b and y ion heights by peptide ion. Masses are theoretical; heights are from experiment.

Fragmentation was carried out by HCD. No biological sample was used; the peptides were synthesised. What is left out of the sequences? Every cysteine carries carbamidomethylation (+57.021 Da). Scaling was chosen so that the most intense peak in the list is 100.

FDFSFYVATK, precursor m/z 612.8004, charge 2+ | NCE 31
147.1128 | 14 y1
248.1605 | 27 y2
263.1026 | 100 b2
319.1976 | 55 y3
410.1711 | 9 b3
418.2660 | 31 y4
481.7527 | 3 y8(2+)
581.3293 | 60 y5
728.3978 | 69 y6
815.4298 | 86 y7
962.4982 | 83 y8
1077.5251 | 45 y9

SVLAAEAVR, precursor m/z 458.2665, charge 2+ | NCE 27
175.1190 | 5 y1
187.1077 | 54 b2
273.1557 | 2 y5(2+)
274.1874 | 2 y2
300.1918 | 20 b3
345.2245 | 9 y3
365.2163 | 11 y7(2+)
371.2289 | 4 b4
474.2671 | 15 y4
545.3042 | 61 y5
616.3413 | 81 y6
729.4254 | 100 y7

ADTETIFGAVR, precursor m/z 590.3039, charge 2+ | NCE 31
175.1190 | 10 y1
187.0713 | 15 b2
274.1874 | 5 y2
288.1190 | 17 b3
345.2245 | 4 y3
402.2459 | 39 y4
417.1616 | 4 b4
518.2093 | 5 b5
549.3143 | 100 y5
662.3984 | 45 y6
763.4461 | 77 y7
892.4887 | 25 y8
993.5364 | 16 y9
1108.5634 | 2 y10

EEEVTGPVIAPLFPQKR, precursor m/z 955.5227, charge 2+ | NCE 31
175.1190 | 10 y1
259.0925 | 18 b2
303.2139 | 1 y2
388.1351 | 37 b3
478.7874 | 2 y8(2+)
487.2035 | 8 b4
528.3253 | 37 y4
535.3295 | 3 y9(2+)
588.2512 | 5 b5
633.3901 | 10 y11(2+)
645.2726 | 6 b6
661.9008 | 9 y12(2+)
675.3937 | 9 y5
712.4246 | 14 y13(2+)
742.3254 | 2 b7
761.9589 | 6 y14(2+)
788.4777 | 4 y6
826.4802 | 3 y15(2+)
841.3938 | 9 b8
885.5305 | 94 y7
954.4778 | 5 b9
956.5676 | 100 y8
1025.5150 | 4 b10
1069.6517 | 32 y9
1168.7201 | 6 y10
1265.7728 | 42 y11
1322.7943 | 40 y12
1423.8420 | 25 y13
1522.9104 | 1 y14

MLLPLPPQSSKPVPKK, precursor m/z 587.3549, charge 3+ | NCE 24
147.1128 | 1 y1
245.1318 | 39 b2
358.2159 | 16 b3
372.2605 | 2 y3
548.3297 | 1 y10(2+)
568.3817 | 1 y5
596.8561 | 63 y11(2+)
653.3981 | 4 y12(2+)
701.9245 | 100 y13(2+)
758.4665 | 20 y14(2+)
815.0085 | 3 y15(2+)
1192.7048 | 2 y11

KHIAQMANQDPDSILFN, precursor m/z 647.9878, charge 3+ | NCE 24
133.0608 | 59 y1
280.1292 | 49 y2
379.2452 | 2 b3
390.7129 | 1 b7(2+)
393.2133 | 5 y3
447.7343 | 1 b8(2+)
511.7636 | 2 b9(2+)
569.2771 | 7 b10(2+)
578.3409 | 1 b5
675.3170 | 4 b12(2+)
709.3814 | 1 b6
718.8330 | 21 b13(2+)
775.3750 | 55 b14(2+)
780.4185 | 2 b7
805.4091 | 2 y7
831.9171 | 100 b15(2+)
905.4512 | 46 b16(2+)
1137.5470 | 3 b10

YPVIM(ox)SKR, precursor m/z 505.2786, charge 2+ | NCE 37
175.1190 | 40 y1
261.1234 | 41 b2
269.1443 | 2 y4(2+)
303.2139 | 5 y2
325.6863 | 16 y5(2+)
360.1918 | 12 b3
375.2206 | 10 y6(2+)
390.2459 | 20 y3
423.7469 | 98 y7(2+)
473.2758 | 56 b4
537.2814 | 36 y4
650.3654 | 100 y5
749.4338 | 66 y6
846.4866 | 26 y7

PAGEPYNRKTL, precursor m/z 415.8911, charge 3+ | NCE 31
132.1019 | 32 y1
169.0972 | 29 b2
226.1186 | 16 b3
233.1496 | 10 y2
355.1612 | 37 b4
446.2560 | 100 y7(2+)
452.2140 | 8 b5
539.2880 | 7 y9(2+)
574.8066 | 13 y10(2+)
631.3886 | 47 y5
794.4519 | 39 y6
891.5047 | 95 y7

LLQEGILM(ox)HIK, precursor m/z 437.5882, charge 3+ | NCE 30
147.1128 | 38 y1
227.1754 | 41 b2
260.1969 | 29 y2
329.1913 | 22 y5(2+)
355.2340 | 3 b3
385.7333 | 7 y6(2+)
397.2558 | 39 y3
414.2440 | 26 y7(2+)
478.7653 | 12 y8(2+)
484.2766 | 9 b4
526.2839 | 3 b9(2+)
542.7946 | 19 y9(2+)
544.2912 | 52 y4
599.3367 | 28 y10(2+)
654.3821 | 3 b6
657.3752 | 100 y5
770.4593 | 9 y6
827.4808 | 55 y7
956.5234 | 48 y8

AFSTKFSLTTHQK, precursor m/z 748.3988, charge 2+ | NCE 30
147.1128 | 13 y1
219.1128 | 42 b2
275.1714 | 29 y2
306.1448 | 20 b3
412.2303 | 35 y3
513.2780 | 22 y4
535.2875 | 10 b5
595.8300 | 17 y10(2+)
611.3168 | 10 b11(2+)
614.3256 | 27 y5
639.3461 | 45 y11(2+)
675.3461 | 25 b12(2+)
682.3559 | 26 b6
727.4097 | 18 y6
814.4418 | 58 y7
961.5101 | 100 y8
1089.6051 | 33 y9
1190.6528 | 13 y10
1221.6262 | 26 b11
1277.6848 | 26 y11

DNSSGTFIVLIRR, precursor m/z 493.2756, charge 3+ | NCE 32
175.1190 | 16 y1
230.0771 | 19 b2
279.1977 | 1 y4(2+)
317.1092 | 2 b3
328.7319 | 2 y5(2+)
385.2740 | 5 y6(2+)
444.3041 | 2 y3
458.8082 | 14 y7(2+)
509.3320 | 19 y8(2+)
537.8428 | 87 y9(2+)
557.3882 | 4 y4
581.3588 | 62 y10(2+)
624.8748 | 100 y11(2+)
656.4566 | 6 y5
681.8962 | 2 y12(2+)
769.5406 | 2 y6

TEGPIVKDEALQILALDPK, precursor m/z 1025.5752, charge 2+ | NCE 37
147.1128 | 16 y1
231.0975 | 6 b2
244.1656 | 100 y2
288.1190 | 6 b3
359.1925 | 4 y3
385.1718 | 3 b4
472.2766 | 3 y4
498.2558 | 7 b5
520.7666 | 2 b10(2+)
543.3137 | 6 y5
577.3086 | 2 b11(2+)
597.3243 | 6 b6
641.3379 | 6 b12(2+)
656.3978 | 7 y6
697.8799 | 3 b13(2+)
725.4192 | 2 b7
727.4167 | 2 y13(2+)
769.4818 | 3 y7
840.4462 | 5 b8
897.5404 | 4 y8
969.4888 | 3 b9
1040.5259 | 7 b10
1153.6100 | 6 b11
1281.6685 | 6 b12
1325.7311 | 4 y12
1394.7526 | 3 b13
1453.8260 | 3 y13
1552.8945 | 1 y14
1806.9847 | 1 b17

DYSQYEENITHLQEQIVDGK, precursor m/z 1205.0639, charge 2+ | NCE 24
204.1343 | 100 y2
319.1612 | 60 y3
418.2296 | 52 y4
494.1881 | 16 b4
531.3137 | 25 y5
659.3723 | 17 y6
788.4149 | 23 y7
916.4734 | 34 y8
958.4734 | 29 y16(2+)
1029.5575 | 21 y9
1045.9869 | 13 b17(2+)
1066.0188 | 29 y18(2+)
1103.5004 | 35 b18(2+)
1142.4636 | 22 b9
1147.5504 | 30 y19(2+)
1166.6165 | 26 y10
1267.6641 | 51 y11
1380.5702 | 13 b11
1380.7482 | 18 y12
1493.6543 | 21 b12
1621.7129 | 13 b13

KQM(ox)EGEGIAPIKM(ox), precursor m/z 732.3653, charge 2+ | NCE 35
166.0532 | 26 y1
257.1608 | 8 b2
294.1482 | 100 y2
388.6658 | 3 b7(2+)
404.1962 | 3 b3
407.2323 | 8 y3
445.2078 | 5 b8(2+)
480.7264 | 3 b9(2+)
504.2850 | 56 y4
529.2527 | 2 b10(2+)
533.2388 | 5 b4
575.3221 | 16 y5
590.2603 | 2 b5
719.3029 | 7 b6
745.4277 | 3 y7
776.3243 | 10 b7
889.4084 | 13 b8
931.4918 | 3 y9
960.4455 | 30 b9
1057.4983 | 2 b10
1170.5823 | 8 b11